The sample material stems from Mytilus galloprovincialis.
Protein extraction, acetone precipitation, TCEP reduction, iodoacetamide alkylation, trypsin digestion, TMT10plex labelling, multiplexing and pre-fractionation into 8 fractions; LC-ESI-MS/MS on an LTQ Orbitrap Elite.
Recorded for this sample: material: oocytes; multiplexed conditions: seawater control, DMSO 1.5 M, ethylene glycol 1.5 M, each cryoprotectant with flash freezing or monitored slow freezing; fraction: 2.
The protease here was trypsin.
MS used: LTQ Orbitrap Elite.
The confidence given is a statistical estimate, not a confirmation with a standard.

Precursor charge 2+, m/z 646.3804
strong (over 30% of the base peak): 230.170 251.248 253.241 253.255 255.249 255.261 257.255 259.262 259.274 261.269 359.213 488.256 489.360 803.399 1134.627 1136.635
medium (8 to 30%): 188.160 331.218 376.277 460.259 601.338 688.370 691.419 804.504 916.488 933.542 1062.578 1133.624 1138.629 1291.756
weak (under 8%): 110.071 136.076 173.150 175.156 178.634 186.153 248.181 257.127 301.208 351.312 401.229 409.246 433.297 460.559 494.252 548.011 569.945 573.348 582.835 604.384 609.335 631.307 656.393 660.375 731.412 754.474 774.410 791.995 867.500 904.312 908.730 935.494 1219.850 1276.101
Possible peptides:
* (tmt)-EEISDIK(tmt) (confidence 35%)
* (tmt)-EEISDLK(tmt) (confidence 30%)
* (tmt)-EELSDLK(tmt) (confidence 30%)
Labelled peaks, taking the likeliest candidate: 230.170 is cleaved tag; 331.218 is a1; 359.213 is b1; 376.277 is y1; 460.259 is a2; 488.256 is b2; 489.360 is y2; 573.348 is a3; 601.338 is b3; 604.384 is y3; 660.375 is a4; 688.370 is b4; 691.419 is y4; 803.399 is b5; 804.504 is y5; 916.488 is b6; 933.542 is y6; 1291.756 is parent